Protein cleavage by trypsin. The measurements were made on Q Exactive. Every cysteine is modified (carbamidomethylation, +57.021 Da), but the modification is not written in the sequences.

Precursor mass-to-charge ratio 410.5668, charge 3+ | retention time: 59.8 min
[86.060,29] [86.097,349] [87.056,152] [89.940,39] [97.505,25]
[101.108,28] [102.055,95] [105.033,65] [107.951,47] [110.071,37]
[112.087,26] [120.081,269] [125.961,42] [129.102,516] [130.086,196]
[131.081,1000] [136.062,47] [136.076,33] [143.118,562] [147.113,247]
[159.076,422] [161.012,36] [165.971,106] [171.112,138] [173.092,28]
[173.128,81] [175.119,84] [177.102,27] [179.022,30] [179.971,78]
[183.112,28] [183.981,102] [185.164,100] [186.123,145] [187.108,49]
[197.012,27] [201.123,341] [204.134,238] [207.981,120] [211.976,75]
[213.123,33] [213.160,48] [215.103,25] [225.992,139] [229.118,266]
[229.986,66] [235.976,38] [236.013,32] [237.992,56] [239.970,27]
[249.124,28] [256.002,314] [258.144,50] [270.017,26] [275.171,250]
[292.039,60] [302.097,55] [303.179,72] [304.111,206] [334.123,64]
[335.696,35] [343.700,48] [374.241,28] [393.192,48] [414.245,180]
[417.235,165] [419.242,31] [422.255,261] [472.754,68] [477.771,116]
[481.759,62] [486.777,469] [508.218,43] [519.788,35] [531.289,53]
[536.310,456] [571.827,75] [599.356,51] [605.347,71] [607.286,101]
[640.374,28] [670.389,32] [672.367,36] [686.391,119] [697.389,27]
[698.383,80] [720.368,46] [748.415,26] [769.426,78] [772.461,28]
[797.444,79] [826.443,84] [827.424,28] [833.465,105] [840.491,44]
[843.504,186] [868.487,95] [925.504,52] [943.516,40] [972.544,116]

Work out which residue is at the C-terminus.
Lysine (K)

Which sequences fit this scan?
- SAVEAERLVAGK | confident

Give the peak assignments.
immonium L/I: 86.097
immonium K: 101.108
immonium E: 102.055
immonium R-17: 112.087
y_1-18: 129.102
y_1-17: 130.086
a_2: 131.081
y_1: 147.113
b_2: 159.076
y_2-18: 186.123
y_2-17: 187.108
y_2: 204.134
b_3: 258.144
y_3: 275.171
y_4: 374.241
y_8^2: 422.255
y_9-18^2: 477.771
y_9^2: 486.777
y_10^2: 536.310
y_11^2: 571.827
y_7: 772.461
y_8: 843.504
y_9: 972.544

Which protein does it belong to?
Dolichyl-diphosphooligosaccharide--protein glycosyltransferase subunit 1 (RPN1, P04843, Homo sapiens), residues 565 to 576; number of other genes with the same peptide: 1.

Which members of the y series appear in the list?
y1, y2, y3, y4, y7, y8, y9, y10 and y11.

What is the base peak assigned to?
At m/z 131.081 the ion is a_2, which denotes the first 2 residues (SA), charge 1+, minus CO.

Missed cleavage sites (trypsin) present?
Yes, 1; the enzyme did not cut after R7.